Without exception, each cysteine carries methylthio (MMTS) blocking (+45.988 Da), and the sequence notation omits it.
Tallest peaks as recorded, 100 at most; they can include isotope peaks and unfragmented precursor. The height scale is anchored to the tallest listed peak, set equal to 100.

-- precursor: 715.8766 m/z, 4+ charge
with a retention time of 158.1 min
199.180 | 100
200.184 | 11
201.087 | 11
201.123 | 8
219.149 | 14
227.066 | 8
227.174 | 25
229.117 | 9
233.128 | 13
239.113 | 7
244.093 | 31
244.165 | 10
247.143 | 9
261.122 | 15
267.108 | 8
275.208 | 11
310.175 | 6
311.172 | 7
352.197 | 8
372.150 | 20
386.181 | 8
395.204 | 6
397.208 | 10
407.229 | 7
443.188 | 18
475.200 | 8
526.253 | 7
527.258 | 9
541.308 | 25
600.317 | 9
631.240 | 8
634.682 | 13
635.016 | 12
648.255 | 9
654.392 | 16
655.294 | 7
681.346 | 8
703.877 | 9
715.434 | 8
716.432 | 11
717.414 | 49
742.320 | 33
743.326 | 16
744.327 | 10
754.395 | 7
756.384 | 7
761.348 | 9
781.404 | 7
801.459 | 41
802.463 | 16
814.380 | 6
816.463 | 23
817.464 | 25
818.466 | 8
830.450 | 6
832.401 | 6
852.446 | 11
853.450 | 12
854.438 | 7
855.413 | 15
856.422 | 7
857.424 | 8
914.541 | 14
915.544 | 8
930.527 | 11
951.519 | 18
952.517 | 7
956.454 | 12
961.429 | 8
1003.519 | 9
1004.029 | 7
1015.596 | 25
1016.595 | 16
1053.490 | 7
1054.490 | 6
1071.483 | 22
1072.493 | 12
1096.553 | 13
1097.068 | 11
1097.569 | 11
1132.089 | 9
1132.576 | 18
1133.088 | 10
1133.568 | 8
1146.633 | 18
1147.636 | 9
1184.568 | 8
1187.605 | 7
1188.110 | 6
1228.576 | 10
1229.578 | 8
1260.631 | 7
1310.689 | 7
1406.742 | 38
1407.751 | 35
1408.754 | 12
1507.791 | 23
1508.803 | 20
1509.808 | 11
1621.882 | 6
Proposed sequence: IIDQQAWFTHITPYMTIFLHEKK - confident
PTMs: none; Chemical formula: C136H202N32O34S; Calculated monoisotopic mass: 2859.4782 Da; Precursor error: -0.3 ppm; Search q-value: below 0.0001; From protein: Elongation factor 3A (YEF3, P16521); Order taken from the database: D3-Q5, F8-I11, P13-Y14, H20-E21
Peak identities: 199.180 = a2; 200.184 = a2 isotope; 227.174 = b2; 275.208 = y2; 352.197 = internal THI; 372.150 = internal DQQ; 386.181 = internal QAW; 395.204 = internal HEK; 443.188 = internal DQQA; 527.258 = internal FLHE; 541.308 = y4; 654.392 = y5; 703.877 = y11 2+; 754.395 = y12 2+; 801.459 = y6; 802.463 = y6 isotope; 914.541 = y7; 915.544 = y7 isotope; 1003.519 = y16 2+; 1004.029 = y16 2+ isotope; 1015.596 = y8; 1016.595 = y8 isotope; 1096.553 = y17 2+; 1132.089 = y18 2+; 1146.633 = y9; 1147.636 = y9 isotope; 1187.605 = y19-NH3 2+; 1188.110 = y19-NH3 2+ isotope; 1406.742 = y11; 1407.751 = y11 isotope; 1408.754 = y11 2nd isotope; 1507.791 = y12; 1508.803 = y12 isotope; 1509.808 = y12 2nd isotope

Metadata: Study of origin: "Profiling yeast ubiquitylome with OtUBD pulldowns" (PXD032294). The sample was sourced from Saccharomyces cerevisiae. The sample: material: whole cell lysate, affinity pulldown eluate; medium: YPD; time: mid-exponential phase. Proteins were cut into peptides with trypsin. The instrument used was Q Exactive.